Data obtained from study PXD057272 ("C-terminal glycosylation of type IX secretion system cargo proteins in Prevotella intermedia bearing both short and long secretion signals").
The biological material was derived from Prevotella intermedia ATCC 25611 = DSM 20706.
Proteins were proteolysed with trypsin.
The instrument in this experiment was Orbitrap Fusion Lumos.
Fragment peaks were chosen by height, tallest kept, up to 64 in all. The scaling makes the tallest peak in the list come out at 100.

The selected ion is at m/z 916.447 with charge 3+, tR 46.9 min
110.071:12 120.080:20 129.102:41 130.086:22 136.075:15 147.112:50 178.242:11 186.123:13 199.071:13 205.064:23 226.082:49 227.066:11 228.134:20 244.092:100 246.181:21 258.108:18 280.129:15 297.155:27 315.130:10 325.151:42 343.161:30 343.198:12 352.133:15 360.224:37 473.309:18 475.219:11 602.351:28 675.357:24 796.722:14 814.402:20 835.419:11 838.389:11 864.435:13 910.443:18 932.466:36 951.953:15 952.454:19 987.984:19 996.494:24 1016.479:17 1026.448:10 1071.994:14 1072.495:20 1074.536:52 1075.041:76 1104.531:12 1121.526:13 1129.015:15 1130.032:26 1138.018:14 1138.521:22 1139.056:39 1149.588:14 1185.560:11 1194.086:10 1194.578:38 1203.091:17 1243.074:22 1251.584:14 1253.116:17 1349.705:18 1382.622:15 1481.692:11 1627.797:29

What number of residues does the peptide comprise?
Peptide length = 23 residues.

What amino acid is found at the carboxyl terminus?
Lysine (K)

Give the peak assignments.
110.071 Imm-H, 129.102 y1-H2O, 130.086 y1-NH3, 136.075 Imm-Y, 147.112 y1, 226.082 b2-H2O, 227.066 b2-NH3, 228.134 int(VQ), 244.092 b2, 246.181 y2, 258.108 int(QE), 315.130 int(QEG), 325.151 b3-H2O, 343.161 b3, 343.198 y3-NH3, 360.224 y3, 473.309 y4, 602.351 y5, 675.357 y11^2, 814.402 y13^2, 835.419 y21^3, 910.443 parent-H2O^3, 932.466 y15^2, 987.984 y16-NH3^2, 996.494 y16^2, 1074.536 y18^2, 1075.041 y18^2 isotope, 1129.015 b19-H2O^2, 1138.018 b19^2, 1138.521 b19^2 isotope, 1139.056 y19^2, 1185.560 b20-H2O^2, 1194.086 y20-H2O^2, 1203.091 y20^2, 1243.074 b21-NH3^2, 1251.584 b21^2, 1349.705 y11, 1627.797 y13

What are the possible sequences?
ENVQEGVQHVYDALREYDEINVK
Confidence in the match: 0.99